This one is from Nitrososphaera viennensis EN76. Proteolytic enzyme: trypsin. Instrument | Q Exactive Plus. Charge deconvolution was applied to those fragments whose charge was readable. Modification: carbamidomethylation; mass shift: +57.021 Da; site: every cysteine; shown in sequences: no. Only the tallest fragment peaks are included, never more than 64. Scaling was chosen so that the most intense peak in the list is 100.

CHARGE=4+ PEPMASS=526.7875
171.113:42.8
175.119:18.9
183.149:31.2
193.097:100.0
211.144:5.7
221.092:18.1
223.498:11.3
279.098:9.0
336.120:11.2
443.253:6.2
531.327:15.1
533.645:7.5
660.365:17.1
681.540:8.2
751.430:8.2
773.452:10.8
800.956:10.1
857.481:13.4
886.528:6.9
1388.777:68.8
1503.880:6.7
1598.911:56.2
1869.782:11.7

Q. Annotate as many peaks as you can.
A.
175.119 → y1
531.327 → y4
660.365 → y5
773.452 → y6
886.528 → y7
1388.777 → y12
751.430 → y13^2
1598.911 → y14
533.645 → y14^3
857.481 → y15^2
171.113 → b2
183.149 → int PL-CO
193.097 → int GY-CO
211.144 → int PL
221.092 → int GY
279.098 → int YD
336.120 → int GYD

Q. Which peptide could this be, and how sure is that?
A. {"AVGYDPLSASKELIEKLDR": "near certain, 99%"}

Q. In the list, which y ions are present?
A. y1, y4, y5, y6, y7, y12, y13, y14 and y15.

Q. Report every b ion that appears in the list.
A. b2.